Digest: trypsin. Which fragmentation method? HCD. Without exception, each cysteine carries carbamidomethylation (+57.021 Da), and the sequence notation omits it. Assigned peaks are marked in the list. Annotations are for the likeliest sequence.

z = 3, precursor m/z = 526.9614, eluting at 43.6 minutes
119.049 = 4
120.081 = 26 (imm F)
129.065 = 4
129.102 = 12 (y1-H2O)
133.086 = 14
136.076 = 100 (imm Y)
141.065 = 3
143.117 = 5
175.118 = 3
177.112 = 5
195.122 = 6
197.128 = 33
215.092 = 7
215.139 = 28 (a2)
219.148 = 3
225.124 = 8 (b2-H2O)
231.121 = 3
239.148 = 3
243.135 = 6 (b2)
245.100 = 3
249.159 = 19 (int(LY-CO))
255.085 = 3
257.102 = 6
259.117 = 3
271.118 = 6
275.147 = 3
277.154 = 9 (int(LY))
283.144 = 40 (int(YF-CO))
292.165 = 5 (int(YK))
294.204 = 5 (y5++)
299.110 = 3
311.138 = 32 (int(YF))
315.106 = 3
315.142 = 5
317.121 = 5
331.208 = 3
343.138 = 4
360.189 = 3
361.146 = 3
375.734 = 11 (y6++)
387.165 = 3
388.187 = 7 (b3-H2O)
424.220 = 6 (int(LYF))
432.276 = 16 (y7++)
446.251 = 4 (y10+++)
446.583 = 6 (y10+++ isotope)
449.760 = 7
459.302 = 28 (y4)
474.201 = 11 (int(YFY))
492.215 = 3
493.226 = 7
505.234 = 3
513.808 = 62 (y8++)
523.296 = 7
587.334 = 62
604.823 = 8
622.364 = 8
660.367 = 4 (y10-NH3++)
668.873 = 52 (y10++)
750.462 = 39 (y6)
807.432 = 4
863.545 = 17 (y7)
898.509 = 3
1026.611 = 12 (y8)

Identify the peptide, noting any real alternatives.
ELYFYIYKGVRK
Chance of being right: 99%